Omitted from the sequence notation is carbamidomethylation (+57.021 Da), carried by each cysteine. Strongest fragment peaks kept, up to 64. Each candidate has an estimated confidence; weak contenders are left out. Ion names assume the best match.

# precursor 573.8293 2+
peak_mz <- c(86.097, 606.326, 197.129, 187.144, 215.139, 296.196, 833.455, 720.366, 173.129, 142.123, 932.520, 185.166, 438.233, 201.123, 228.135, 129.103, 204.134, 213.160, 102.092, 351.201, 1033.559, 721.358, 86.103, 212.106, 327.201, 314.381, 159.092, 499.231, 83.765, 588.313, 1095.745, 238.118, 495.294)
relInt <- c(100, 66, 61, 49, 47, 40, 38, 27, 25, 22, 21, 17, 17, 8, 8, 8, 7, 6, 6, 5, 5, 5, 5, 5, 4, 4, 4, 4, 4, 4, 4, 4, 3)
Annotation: {"204.13": "y2", "351.20": "y3", "438.23": "y4", "606.33": "y6", "720.37": "y7", "833.46": "y8", "932.52": "y9", "1033.56": "y10", "215.14": "b2", "129.10": "y1-H2O", "588.31": "y6-H2O", "197.13": "b2-H2O", "296.20": "b3-H2O", "187.14": "a2", "173.13": "internal-TV-CO", "185.17": "internal-VL-CO", "201.12": "internal-TV", "213.16": "internal-VL", "228.14": "internal-LN", "327.20": "internal-VLN", "86.10": "L/I immonium"}
Top hit: ITVLNPASFGK (0.99)
Matched intensity: 89%
Bond coverage: 8 of 10
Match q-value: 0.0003
Protein: RFX-type winged-helix domain-containing protein (BJF96_g1402, A0A2J8E2X3)
Position in protein: 227-237
Organism: Verticillium dahliae
Measured neutral mass: 1145.644 Da

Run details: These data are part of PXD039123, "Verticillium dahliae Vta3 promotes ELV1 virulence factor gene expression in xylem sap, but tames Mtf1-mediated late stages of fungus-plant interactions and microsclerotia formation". The analysed material came from Verticillium dahliae JR2. Recorded for this sample: strain: JR2; material: mycelium; medium: potato dextrose medium; time: 5 days growth; extract: GFP-Trap pull-down eluate. Digestion of the proteins employed trypsin. Tandem mass spectra were obtained on Q Exactive HF. Fragment m/z values are singly charged equivalents where a charge could be assigned, and as recorded otherwise.